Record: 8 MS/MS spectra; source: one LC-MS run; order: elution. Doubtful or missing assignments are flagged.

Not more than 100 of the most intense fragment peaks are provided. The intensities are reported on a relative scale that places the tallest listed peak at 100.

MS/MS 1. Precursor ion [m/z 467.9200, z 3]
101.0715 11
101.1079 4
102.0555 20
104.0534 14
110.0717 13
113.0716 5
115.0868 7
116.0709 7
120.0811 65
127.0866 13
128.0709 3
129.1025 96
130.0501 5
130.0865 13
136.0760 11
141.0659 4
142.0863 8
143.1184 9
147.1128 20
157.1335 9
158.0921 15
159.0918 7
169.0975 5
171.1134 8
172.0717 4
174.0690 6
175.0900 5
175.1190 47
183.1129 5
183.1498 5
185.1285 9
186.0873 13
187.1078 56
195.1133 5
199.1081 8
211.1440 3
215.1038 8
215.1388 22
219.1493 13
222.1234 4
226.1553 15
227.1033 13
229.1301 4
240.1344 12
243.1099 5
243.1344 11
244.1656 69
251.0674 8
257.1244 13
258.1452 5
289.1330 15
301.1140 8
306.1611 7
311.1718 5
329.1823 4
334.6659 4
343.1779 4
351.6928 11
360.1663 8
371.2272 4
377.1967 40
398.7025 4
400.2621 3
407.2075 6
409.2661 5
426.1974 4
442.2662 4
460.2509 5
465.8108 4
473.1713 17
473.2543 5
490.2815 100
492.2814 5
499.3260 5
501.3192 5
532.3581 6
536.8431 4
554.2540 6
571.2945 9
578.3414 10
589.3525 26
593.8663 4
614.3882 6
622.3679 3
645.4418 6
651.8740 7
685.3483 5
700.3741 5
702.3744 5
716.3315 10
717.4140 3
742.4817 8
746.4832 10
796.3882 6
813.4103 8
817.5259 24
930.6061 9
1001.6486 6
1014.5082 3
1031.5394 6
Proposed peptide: LEKAENQVLAMR (0.90)
Precursor neutral mass: 1400.738 Da | Stretches of unproven order: L1-E2, E5-N6
Fragment ions:
- 101.0715: Q immonium
- 101.1079: K immonium
- 102.0555: E immonium
- 104.0534: M immonium
- 158.0921: y1-NH3
- 175.1190: y1
- 215.1388: a2
- 243.1344: b2
- 289.1330: y2-NH3
- 306.1611: y2
- 311.1718: EKA-H2O internal
- 329.1823: EKA internal
- 334.6659: b6-NH3++
- 343.1779: b6++
- 360.1663: y3-NH3
- 371.2272: b3
- 377.1967: y3
- 398.7025: b7-NH3++
- 407.2075: b7++
- 442.2662: b4
- 473.2543: y4-NH3
- 490.2815: y4
- 589.3525: y5
- 685.3483: b6
- 700.3741: y6-NH3
- 717.4140: y6
- 796.3882: b7-NH3
- 813.4103: b7
- 1014.5082: y9-NH3
- 1031.5394: y9

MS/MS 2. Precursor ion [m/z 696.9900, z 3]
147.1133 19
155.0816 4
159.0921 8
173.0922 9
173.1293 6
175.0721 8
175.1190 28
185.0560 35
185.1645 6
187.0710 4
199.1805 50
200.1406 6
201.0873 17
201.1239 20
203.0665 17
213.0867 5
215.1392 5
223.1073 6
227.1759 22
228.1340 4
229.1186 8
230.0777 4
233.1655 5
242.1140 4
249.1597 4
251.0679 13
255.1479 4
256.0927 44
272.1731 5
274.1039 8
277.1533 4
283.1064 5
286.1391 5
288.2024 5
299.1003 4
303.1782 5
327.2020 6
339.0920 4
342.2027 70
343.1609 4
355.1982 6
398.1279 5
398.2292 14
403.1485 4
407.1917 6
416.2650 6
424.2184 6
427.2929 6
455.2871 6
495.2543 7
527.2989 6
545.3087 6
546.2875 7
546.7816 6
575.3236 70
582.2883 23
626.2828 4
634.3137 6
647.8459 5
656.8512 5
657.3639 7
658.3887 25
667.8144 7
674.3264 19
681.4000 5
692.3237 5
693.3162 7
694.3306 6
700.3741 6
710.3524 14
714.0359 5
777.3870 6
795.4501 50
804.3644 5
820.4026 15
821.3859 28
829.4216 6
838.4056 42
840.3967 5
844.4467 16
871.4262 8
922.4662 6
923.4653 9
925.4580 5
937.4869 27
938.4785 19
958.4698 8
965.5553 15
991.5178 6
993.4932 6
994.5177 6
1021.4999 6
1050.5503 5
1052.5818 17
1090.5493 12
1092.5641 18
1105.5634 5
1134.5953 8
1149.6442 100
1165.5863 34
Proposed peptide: DSAEGN(+0.98)DSYPSGIHLELQR (0.75); else DSAEGNDSYPSGIHLELQR with an M+1 precursor (0.25)
The 1 Da shift has two readings: isotope or deamidation.
Precursor neutral mass: 2087.948 Da
Fragment ions (first sequence):
- 175.0721: a2
- 175.1190: y1
- 185.0560: b2-H2O
- 203.0665: b2
- 242.1140: PSG internal
- 256.0927: b3-H2O
- 274.1039: b3
- 303.1782: y2
- 355.1982: PSGI internal
- 398.2292: y6++
- 403.1485: b4
- 416.2650: y3
- 527.2989: y4-H2O
- 545.3087: y4
- 575.3236: y10++
- 647.8459: y11-H2O++
- 656.8512: y11++
- 658.3887: y5
- 700.3741: y12++
- 795.4501: y6
- 965.5553: y8
- 1052.5818: y9
- 1149.6442: y10

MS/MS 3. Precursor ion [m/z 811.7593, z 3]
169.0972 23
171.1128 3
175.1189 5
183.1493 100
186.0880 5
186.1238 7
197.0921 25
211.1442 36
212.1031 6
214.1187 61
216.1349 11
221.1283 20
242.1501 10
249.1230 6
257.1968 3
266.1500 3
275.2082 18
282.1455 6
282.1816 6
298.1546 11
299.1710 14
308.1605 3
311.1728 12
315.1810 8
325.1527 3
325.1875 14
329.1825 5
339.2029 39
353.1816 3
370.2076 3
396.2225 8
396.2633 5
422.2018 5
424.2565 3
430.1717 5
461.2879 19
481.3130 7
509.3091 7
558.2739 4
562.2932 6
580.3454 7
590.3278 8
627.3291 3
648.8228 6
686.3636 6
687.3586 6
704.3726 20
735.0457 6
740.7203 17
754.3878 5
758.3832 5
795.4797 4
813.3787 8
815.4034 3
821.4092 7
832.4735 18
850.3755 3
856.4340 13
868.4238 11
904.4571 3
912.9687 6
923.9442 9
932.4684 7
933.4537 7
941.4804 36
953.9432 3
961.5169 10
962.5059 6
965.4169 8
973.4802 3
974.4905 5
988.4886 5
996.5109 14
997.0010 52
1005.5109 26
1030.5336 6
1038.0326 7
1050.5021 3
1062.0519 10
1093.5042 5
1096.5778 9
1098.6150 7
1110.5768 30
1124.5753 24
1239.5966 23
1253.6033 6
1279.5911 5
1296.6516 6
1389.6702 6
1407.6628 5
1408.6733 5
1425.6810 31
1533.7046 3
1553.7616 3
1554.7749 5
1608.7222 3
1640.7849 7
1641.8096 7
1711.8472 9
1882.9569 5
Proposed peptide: VNPIQGLASKWDYEKNEWKK (0.99)
Precursor neutral mass: 2432.256 Da | Stretches of unproven order: V1-N2, A8-K10
Fragment ions:
- 171.1128: GL internal
- 183.1493: PI-CO internal
- 186.0880: QG internal
- 186.1238: a2
- 197.0921: b2-NH3
- 211.1442: PI internal
- 212.1031: NP internal
- 214.1187: b2
- 216.1349: SK internal
- 242.1501: IQ internal
- 257.1968: y2-H2O
- 275.2082: y2
- 299.1710: IQG internal
- 311.1728: b3
- 315.1810: KW internal
- 325.1875: NPI internal
- 329.1825: GLAS internal
- 339.2029: PIQ internal
- 370.2076: QGLA internal
- 396.2225: PIQG internal
- 396.2633: a4
- 424.2565: b4
- 430.1717: NEW internal
- 461.2879: y3
- 509.3091: PIQGL internal
- 580.3454: PIQGLA internal
- 590.3278: y4
- 686.3636: y5-H2O
- 704.3726: y5
- 740.7203: y18+++
- 832.4735: y6
- 856.4340: y13++
- 904.4571: y14-NH3++
- 912.9687: y14++
- 932.4684: y15-H2O++
- 941.4804: y15++
- 961.5169: y7
- 996.5109: y16-H2O++
- 997.0010: y16-NH3++
- 1005.5109: y16++
- 1062.0519: y17++
- 1110.5768: y18++
- 1124.5753: y8
- 1239.5966: y9
- 1407.6628: y10-H2O
- 1408.6733: y10-H2O 13C
- 1425.6810: y10
- 1711.8472: y13

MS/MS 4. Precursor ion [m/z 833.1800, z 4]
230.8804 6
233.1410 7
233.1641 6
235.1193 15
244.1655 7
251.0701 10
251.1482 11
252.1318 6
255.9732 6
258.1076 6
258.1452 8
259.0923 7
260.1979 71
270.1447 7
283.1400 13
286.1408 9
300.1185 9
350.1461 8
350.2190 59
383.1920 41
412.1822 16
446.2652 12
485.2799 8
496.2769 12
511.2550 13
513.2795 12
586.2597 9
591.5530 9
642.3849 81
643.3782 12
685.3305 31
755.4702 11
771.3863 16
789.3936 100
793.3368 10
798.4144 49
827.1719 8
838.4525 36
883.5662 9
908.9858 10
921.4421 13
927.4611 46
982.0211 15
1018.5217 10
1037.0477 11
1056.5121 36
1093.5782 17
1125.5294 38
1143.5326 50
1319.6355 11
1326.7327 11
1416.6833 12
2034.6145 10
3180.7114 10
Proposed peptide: VLHYGDLEESPQGEVPHDSLQDKLPVADIK with an M+1 precursor (0.90)
Precursor neutral mass: 3328.691 Da (M+1 peak) | Stretches of unproven order: V1-H3, G5-D6, P11-V15, P16-D22, P25-V26, A27-D28, I29-K30
Fragment ions:
- 235.1193: PH internal
- 259.0923: EE internal
- 260.1979: y2
- 283.1400: PQG internal
- 286.1408: GDL internal
- 350.1461: PHD internal
- 350.2190: b3
- 383.1920: GEVP internal
- 412.1822: PQGE internal
- 446.2652: y4
- 496.2769: PVADI internal
- 511.2550: PQGEV internal
- 513.2795: b4
- 642.3849: y6
- 685.3305: b6
- 755.4702: y7
- 798.4144: b7
- 838.4525: y15++
- 883.5662: y8
- 927.4611: b8
- 1056.5121: b9
- 1093.5782: y20++
- 1125.5294: b10-H2O
- 1143.5326: b10

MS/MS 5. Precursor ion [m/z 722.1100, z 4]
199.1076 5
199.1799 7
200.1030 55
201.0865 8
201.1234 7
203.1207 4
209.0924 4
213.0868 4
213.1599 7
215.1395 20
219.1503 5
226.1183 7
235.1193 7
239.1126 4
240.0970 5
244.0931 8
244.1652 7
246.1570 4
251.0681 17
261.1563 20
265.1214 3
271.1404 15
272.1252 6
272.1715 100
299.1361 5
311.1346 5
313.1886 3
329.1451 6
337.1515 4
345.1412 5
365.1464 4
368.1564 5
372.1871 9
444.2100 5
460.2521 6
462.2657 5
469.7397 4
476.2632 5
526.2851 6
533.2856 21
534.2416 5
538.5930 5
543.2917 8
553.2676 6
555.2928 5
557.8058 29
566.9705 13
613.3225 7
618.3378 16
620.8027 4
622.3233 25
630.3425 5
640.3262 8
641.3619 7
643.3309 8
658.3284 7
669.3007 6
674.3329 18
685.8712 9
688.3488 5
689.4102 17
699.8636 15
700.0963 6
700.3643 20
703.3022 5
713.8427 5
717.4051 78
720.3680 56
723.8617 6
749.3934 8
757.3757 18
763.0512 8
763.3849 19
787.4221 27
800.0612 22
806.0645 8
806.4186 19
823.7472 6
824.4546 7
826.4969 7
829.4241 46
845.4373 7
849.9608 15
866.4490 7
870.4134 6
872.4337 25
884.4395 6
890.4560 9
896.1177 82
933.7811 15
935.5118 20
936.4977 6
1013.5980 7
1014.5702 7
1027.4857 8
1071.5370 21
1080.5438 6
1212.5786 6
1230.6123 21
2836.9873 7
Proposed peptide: AQAEAQQPTFDALRDELRGAQEVGER (0.90)
Precursor neutral mass: 2884.411 Da | Stretches of unproven order: A1-Q2, A5-Q6, P8-D11, L13-D15, L17-E22, V23-R26
Fragment ions:
- 200.1030: b2
- 271.1404: b3
- 272.1252: AEA internal
- 311.1346: QAE-H2O internal
- 329.1451: QAE internal
- 460.2521: y4
- 543.2917: y14+++
- 557.8058: y10++
- 566.9705: y15+++
- 613.3225: y11-H2O++
- 622.3233: y11++
- 720.3680: y19+++
- 763.0512: y20+++
- 763.3849: y20+++ 13C
- 829.4241: y22+++
- 849.9608: y15++
- 872.4337: y23+++
- 896.1177: y24+++
- 1071.5370: y19-NH3++

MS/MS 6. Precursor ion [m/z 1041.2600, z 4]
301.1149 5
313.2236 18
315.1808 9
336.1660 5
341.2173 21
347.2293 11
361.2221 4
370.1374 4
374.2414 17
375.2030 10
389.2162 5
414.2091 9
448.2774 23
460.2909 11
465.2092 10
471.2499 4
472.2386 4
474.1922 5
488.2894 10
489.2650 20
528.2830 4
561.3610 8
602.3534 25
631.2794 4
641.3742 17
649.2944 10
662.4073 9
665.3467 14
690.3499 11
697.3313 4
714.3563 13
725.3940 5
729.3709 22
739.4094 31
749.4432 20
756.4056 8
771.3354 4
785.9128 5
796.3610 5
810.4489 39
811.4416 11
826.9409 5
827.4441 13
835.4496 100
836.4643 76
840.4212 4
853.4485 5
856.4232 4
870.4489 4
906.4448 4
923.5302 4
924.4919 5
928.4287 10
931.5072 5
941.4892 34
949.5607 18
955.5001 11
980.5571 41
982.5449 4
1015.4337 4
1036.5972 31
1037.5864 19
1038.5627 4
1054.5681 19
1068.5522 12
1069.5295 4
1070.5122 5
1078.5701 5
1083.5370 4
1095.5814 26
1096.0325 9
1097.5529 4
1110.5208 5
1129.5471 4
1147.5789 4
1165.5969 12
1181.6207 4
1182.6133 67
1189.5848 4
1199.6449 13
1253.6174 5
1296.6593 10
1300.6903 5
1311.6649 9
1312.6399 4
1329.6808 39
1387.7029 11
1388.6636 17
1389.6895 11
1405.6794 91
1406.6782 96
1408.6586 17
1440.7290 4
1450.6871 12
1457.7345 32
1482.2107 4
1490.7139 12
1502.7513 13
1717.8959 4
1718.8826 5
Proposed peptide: VQWKVDNALQSGNSQESVTEQDSKDSTYSLSSTLTLSK with an M+1 precursor (0.85)
Precursor neutral mass: 4161.011 Da (M+1 peak) | Stretches of unproven order: V1-W3, K4-V5, S11-N13, S14-Q15, E16-V18, E20-D22, S23-K24, D25-S26, L36-K38
Fragment ions:
- 301.1149: DNA internal
- 347.2293: y3
- 414.2091: b3
- 448.2774: y4
- 471.2499: b8++
- 561.3610: y5
- 641.3742: b5
- 662.4073: y6
- 697.3313: y19+++
- 749.4432: y7
- 756.4056: b6
- 836.4643: y8
- 870.4489: b7
- 941.4892: b8
- 949.5607: y9
- 1036.5972: y10
- 1054.5681: b9
- 1096.0325: y20++
- 1165.5969: b10-NH3
- 1181.6207: y11-H2O
- 1182.6133: b10
- 1199.6449: y11
- 1253.6174: y23++
- 1300.6903: y12
- 1440.7290: b13
- 1502.7513: y14
- 1717.8959: y16

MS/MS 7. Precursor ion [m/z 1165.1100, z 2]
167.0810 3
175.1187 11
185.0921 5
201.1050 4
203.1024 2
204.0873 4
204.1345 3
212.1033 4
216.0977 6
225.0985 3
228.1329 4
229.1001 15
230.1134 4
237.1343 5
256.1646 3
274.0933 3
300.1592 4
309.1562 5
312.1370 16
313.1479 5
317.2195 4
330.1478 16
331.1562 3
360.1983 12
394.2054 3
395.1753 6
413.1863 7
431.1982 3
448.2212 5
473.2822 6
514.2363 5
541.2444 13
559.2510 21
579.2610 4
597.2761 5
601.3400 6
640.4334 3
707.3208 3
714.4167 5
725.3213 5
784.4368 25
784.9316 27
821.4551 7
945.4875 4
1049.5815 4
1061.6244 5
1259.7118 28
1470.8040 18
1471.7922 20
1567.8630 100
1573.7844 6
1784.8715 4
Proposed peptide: TTPMTTQPPNPTFSLLQIGQR with an M+1 precursor (0.90)
Precursor neutral mass: 2328.205 Da (M+1 peak) | Stretches of unproven order: T5-Q7, P9-N10, P11-L15, G19-Q20
Fragment ions:
- 175.1187: y1
- 185.0921: b2-H2O
- 201.1050: PM-CO internal
- 203.1024: b2
- 212.1033: PN internal
- 229.1001: PM internal
- 230.1134: TQ internal
- 300.1592: b3
- 309.1562: PPN internal
- 312.1370: TPM-H2O internal
- 313.1479: NPT internal
- 330.1478: TPM internal
- 360.1983: y3
- 413.1863: b4-H2O
- 431.1982: b4
- 473.2822: y4
- 514.2363: b5-H2O
- 559.2510: PMTTQ internal
- 601.3400: y5
- 714.4167: y6
- 784.4368: y14++
- 784.9316: y14++ 13C
- 1259.7118: y11
- 1470.8040: y13
- 1567.8630: y14

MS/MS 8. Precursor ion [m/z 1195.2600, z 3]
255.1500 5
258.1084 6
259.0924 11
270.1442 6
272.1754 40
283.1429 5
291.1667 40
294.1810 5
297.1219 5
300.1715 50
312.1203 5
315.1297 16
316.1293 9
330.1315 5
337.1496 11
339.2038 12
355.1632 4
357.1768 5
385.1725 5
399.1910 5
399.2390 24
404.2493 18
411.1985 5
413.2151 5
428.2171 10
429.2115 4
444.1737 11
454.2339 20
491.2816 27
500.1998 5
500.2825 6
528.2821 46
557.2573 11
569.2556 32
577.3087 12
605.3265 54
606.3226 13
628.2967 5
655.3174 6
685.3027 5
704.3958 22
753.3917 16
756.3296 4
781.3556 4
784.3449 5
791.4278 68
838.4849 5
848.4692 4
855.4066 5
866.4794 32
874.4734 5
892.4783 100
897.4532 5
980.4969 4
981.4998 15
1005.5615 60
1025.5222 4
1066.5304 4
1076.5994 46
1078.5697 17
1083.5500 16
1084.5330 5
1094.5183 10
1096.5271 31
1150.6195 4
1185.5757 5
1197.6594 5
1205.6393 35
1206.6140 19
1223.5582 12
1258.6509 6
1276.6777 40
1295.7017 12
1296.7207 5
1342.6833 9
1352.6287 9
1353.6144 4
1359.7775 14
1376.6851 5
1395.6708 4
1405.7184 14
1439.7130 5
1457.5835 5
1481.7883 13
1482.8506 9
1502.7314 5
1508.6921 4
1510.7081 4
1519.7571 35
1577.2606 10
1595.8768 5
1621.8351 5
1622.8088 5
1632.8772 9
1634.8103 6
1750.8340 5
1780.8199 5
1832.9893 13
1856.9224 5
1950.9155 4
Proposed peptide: WLVEPQIDDPNSNLEEAINEAEAITSVNSLGSK with an M+1 precursor (0.90)
Precursor neutral mass: 3582.758 Da (M+1 peak) | Stretches of unproven order: W1-L2, P5-Q6, P10-N13, L14-E15, E16-A17, G31-K33
Fragment ions:
- 259.0924: EE internal
- 272.1754: a2
- 291.1667: y3
- 297.1219: NEA-H2O internal
- 300.1715: b2
- 312.1203: EEA-H2O internal
- 315.1297: NEA internal
- 330.1315: EEA internal
- 337.1496: EPQ-H2O internal
- 339.2038: PQI internal
- 355.1632: EPQ internal
- 357.1768: QID internal
- 399.2390: b3
- 404.2493: y4
- 428.2171: EAIN internal
- 429.2115: NSNL internal
- 444.1737: NEAE internal
- 454.2339: VEPQ internal
- 491.2816: y5
- 528.2821: b4
- 569.2556: PQIDD internal
- 605.3265: y6
- 704.3958: y7
- 753.3917: b6
- 791.4278: y8
- 838.4849: a7
- 848.4692: b7-H2O
- 866.4794: b7
- 874.4734: y9-H2O
- 892.4783: y9
- 981.4998: b8
- 1005.5615: y10
- 1076.5994: y11
- 1096.5271: b9
- 1205.6393: y12
- 1258.6509: y13-H2O
- 1276.6777: y13
- 1405.7184: y14
- 1502.7314: y15-NH3
- 1508.6921: b13
- 1519.7571: y15
- 1750.8340: b15
- 1950.9155: b17

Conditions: The sample derives from Homo sapiens. Recorded for this sample: material: colon mucosa biopsy (sigmoid); clinical group: ulcerative colitis (non-inflamed tissue); method: nanoLC C18, Q Exactive Plus, positive DDA, label-free. Protease for the digest: trypsin. Tandem mass spectra were obtained by HCD.